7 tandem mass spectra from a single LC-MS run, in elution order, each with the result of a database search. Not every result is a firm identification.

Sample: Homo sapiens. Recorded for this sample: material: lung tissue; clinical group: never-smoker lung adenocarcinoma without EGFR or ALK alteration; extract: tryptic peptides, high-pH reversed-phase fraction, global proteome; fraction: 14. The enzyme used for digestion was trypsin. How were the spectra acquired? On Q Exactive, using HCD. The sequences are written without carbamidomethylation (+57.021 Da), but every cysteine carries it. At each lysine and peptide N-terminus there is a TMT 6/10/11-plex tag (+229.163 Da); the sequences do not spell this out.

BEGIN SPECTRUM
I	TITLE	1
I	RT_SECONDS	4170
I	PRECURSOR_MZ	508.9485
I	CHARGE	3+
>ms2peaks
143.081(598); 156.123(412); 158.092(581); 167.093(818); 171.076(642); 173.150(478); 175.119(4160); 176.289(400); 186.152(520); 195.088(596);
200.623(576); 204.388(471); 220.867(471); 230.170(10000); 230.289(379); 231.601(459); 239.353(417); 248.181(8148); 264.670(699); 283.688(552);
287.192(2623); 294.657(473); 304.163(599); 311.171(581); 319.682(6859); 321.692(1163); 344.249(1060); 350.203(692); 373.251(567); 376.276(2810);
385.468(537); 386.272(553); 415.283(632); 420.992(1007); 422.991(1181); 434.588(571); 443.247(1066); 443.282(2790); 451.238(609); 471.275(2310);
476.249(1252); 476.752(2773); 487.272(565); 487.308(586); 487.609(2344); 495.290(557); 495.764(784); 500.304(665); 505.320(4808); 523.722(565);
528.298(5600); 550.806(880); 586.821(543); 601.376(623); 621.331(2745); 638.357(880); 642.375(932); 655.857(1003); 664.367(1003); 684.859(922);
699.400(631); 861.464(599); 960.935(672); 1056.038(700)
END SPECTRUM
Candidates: {"RHDWGHEK isolated at M+2": "firm, 99%"}
PTMs: only the fixed ones
Elemental formula: C62[13C]8H105N19[15N]2O17
Calculated mass: 1521.8206 Da
Ion assignments:
376.276 y(1) +K
505.320 y(2) +E
642.375 y(3) +H
321.692 y(3)^2+
699.400 y(4) +G
350.203 y(4)^2+
443.247 y(5)^2+ +W
386.272 b(1) +R
638.357 b(3) +HD
319.682 b(3)^2+
487.308 y(2)-18
621.331 b(3)-17
311.171 b(3)-17^2+
230.170 tag ion

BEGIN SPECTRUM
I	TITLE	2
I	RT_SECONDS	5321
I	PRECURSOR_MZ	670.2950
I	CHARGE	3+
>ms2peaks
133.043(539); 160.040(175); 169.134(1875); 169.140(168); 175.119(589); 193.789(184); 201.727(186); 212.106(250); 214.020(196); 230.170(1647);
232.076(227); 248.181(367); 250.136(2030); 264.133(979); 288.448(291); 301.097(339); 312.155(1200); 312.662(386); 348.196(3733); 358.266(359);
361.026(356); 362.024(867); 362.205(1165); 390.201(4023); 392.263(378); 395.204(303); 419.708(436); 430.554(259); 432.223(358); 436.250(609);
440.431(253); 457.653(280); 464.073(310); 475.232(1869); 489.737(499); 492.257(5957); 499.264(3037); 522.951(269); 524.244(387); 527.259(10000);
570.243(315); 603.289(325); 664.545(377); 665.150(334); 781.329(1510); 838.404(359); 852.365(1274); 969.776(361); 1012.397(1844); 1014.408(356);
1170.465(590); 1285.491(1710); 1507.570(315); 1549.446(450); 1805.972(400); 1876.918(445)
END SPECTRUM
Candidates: {"CHPVDGTCACEPGYR isolated at M+1": "firm, 99%"}
PTMs: only the fixed ones
Elemental formula: C79[13C]4H127N24[15N]O27S3
Calculated mass: 2006.8600 Da
Ion assignments:
175.119 y(1) +R
395.204 y(3) +GY
492.257 y(4) +P
781.329 y(6) +CE
852.365 y(7) +A
1012.397 y(8) +C
1170.465 y(10) +GT
1285.491 y(11) +D
390.201 b(1) +C
527.259 b(2) +H
264.133 b(2)^2+
312.662 b(3)^2+ +P
838.404 b(5) +VD
419.708 b(5)^2+
475.232 y(4)-17
603.289 y(5)-18
489.737 b(7)-18^2+
362.205 a(1)
499.264 a(2)
232.076 int. CA
312.155 int. PVD
133.043 Imm-C(cam)
230.170 tag ion

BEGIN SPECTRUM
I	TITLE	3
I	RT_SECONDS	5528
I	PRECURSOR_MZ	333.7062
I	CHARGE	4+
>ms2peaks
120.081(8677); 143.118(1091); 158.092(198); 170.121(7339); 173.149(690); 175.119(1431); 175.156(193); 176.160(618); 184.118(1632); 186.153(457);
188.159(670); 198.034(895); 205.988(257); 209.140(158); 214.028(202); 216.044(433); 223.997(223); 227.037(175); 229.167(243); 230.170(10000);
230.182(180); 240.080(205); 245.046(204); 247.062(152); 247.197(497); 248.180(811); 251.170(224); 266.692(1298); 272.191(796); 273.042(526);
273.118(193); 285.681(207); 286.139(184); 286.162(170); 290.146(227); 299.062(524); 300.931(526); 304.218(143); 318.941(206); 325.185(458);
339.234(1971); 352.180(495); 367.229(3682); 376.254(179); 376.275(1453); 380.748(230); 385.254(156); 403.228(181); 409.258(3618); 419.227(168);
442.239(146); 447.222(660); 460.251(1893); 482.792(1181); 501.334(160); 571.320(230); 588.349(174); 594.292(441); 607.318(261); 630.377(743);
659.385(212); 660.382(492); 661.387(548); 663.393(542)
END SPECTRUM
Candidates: {"HFGIDRK isolated at M+1": "firm, 98%"}
PTMs: only the fixed ones
Elemental formula: C55[13C]8H101N15[15N]2O14
Calculated mass: 1329.7923 Da
Ion assignments:
376.275 y(1) +K
266.692 y(2)^2+ +R
380.748 y(4)^2+ +ID
409.258 y(5)^2+ +G
482.792 y(6)^2+ +F
367.229 b(1) +H
184.118 b(1)^2+
571.320 b(3) +FG
286.162 b(3)^2+
630.377 y(3)-17
339.234 a(1)
286.139 int. GID
442.239 int. GIDR
120.081 Imm-F
230.170 tag ion

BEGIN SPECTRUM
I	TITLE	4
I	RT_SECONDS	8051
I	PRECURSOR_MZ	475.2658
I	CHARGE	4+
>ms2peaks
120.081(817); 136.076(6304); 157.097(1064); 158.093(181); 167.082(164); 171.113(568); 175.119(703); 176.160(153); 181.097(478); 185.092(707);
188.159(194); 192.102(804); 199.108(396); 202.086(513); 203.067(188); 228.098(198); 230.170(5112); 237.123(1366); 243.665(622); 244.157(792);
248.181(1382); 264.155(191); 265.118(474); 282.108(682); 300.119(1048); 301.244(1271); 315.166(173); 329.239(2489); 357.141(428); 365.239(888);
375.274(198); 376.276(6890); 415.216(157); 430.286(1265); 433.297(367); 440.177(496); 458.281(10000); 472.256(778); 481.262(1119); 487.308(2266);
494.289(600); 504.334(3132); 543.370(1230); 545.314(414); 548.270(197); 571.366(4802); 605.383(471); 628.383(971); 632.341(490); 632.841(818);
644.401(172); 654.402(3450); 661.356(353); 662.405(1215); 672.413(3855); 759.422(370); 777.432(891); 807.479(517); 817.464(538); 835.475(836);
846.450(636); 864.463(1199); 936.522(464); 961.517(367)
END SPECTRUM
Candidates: {"VEITYTPSDGTQK isolated at M+1": "firm, 99%"}
PTMs: only the fixed ones
Elemental formula: C78[13C]8H139N17[15N]2O28
Calculated mass: 1896.0246 Da
Ion assignments:
376.276 y(1) +K
504.334 y(2) +Q
605.383 y(3) +T
662.405 y(4) +G
777.432 y(5) +D
864.463 y(6) +S
961.517 y(7) +P
481.262 y(7)^2+
329.239 b(1) +V
458.281 b(2) +E
571.366 b(3) +I
672.413 b(4) +T
835.475 b(5) +Y
936.522 b(6) +T
487.308 y(2)-17
244.157 y(2)-17^2+
759.422 y(5)-18
846.450 y(6)-18
472.256 y(7)-18^2+
654.402 b(4)-18
817.464 b(5)-18
301.244 a(1)
430.286 a(2)
543.370 a(3)
807.479 a(5)
157.097 int. PS-28
167.082 int. PS-18
171.113 int. TP-28
181.097 int. TP-18
185.092 int. PS
199.108 int. TP
203.067 int. SD
237.123 int. TY-28
265.118 int. TY
282.108 int. PSD-18
300.119 int. PSD
357.141 int. PSDG
136.076 Imm-Y
230.170 tag ion

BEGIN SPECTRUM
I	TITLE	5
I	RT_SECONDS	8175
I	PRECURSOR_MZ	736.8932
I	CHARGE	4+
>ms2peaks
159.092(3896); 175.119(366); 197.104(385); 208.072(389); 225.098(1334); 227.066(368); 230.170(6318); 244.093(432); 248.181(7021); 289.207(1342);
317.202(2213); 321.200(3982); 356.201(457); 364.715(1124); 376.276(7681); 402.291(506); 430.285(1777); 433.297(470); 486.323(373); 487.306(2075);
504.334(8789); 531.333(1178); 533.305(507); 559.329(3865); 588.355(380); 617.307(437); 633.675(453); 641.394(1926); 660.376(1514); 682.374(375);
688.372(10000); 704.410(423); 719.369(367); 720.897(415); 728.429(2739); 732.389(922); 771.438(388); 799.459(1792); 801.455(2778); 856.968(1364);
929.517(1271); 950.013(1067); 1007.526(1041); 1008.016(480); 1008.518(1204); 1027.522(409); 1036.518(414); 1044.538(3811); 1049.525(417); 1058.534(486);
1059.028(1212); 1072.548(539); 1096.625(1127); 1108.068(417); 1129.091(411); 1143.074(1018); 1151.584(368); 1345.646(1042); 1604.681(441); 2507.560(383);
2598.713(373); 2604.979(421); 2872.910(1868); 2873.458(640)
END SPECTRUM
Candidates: {"VAELALSLSSTSDDEPPSSVSHGAK isolated at M+2": "tentative, 60%"}
Ion assignments:
376.276 y(1) +K
504.334 y(3) +GA
641.394 y(4) +H
321.200 y(4)^2+
728.429 y(5) +S
364.715 y(5)^2+
430.285 y(2)-17
486.323 y(3)-18
487.306 y(3)-17
356.201 y(5)-17^2+
230.170 tag ion

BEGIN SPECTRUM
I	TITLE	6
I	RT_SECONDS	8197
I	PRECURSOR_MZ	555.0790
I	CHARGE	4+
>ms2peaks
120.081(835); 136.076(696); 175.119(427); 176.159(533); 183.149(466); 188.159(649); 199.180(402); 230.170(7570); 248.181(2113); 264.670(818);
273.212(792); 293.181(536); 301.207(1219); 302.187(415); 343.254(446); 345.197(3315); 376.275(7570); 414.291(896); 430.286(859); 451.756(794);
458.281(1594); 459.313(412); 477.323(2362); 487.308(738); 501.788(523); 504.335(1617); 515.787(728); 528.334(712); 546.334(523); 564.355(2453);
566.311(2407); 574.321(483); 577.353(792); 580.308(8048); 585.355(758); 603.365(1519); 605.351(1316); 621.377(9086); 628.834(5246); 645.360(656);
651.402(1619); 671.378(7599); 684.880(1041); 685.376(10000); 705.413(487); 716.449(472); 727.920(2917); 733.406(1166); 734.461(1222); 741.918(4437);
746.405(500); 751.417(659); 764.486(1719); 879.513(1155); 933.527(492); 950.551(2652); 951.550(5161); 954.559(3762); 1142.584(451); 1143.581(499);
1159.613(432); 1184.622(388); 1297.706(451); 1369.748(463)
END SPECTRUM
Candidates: {"ALCATRQEPLLIGSTK isolated at M+1": "firm, 99%"}
PTMs: only the fixed ones
Elemental formula: C91[13C]8H172N24[15N]2O28S
Calculated mass: 2215.2764 Da
Ion assignments:
376.275 y(1) +K
477.323 y(2) +T
564.355 y(3) +S
621.377 y(4) +G
734.461 y(5) +I
301.207 b(1) +A
414.291 b(2) +L
574.321 b(3) +C
645.360 b(4) +A
746.405 b(5) +T
451.756 b(6)^2+ +R
515.787 b(7)^2+ +Q
1159.613 b(8) +E
580.308 b(8)^2+
628.834 b(9)^2+ +P
1369.748 b(10) +L
685.376 b(10)^2+
741.918 b(11)^2+ +L
459.313 y(2)-18
603.365 y(4)-18
302.187 y(4)-18^2+
716.449 y(5)-18
585.355 y(9)-17^2+
1142.584 b(8)-17
733.406 b(11)-17^2+
273.212 a(1)
230.170 tag ion
1143.581 b(8)-17 isotope

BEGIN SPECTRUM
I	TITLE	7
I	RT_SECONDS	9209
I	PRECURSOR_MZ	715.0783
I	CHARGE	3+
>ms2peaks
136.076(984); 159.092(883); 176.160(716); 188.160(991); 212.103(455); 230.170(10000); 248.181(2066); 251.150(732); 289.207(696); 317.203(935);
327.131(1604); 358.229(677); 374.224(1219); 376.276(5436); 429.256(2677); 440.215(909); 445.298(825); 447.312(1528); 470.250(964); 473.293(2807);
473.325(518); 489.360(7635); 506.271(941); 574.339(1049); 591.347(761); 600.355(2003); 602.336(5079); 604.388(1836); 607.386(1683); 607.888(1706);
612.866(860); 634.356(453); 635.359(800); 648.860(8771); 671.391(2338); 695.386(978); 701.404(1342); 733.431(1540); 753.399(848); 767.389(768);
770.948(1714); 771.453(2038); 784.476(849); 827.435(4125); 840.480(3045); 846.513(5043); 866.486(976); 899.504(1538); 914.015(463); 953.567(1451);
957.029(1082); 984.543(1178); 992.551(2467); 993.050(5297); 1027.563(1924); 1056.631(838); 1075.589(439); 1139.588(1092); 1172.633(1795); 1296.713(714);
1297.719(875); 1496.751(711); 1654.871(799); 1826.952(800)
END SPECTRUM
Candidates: {"SGVEVRLPNDLEDLK isolated at M+1": "firm, 99%"}
PTMs: only the fixed ones
Elemental formula: C88[13C]8H162N22[15N]2O30
Calculated mass: 2141.2098 Da
Ion assignments:
376.276 y(1) +K
489.360 y(2) +L
604.388 y(3) +D
733.431 y(4) +E
846.513 y(5) +L
1075.589 y(7) +ND
1172.633 y(8) +P
770.948 y(11)^2+ +VRL
317.203 b(1) +S
374.224 b(2) +G
473.293 b(3) +V
602.336 b(4) +E
701.404 b(5) +V
429.256 b(6)^2+ +R
591.347 b(9)^2+ +LPN
1296.713 b(10) +D
648.860 b(10)^2+
827.435 b(13)^2+ +LED
634.356 y(9)-18^2+
840.480 b(6)-17
953.567 b(7)-17
289.207 a(1)
445.298 a(3)
574.339 a(4)
212.103 int. PN
327.131 int. PND
440.215 int. LPND
230.170 tag ion
771.453 y(11)^2+ isotope
1297.719 b(10) isotope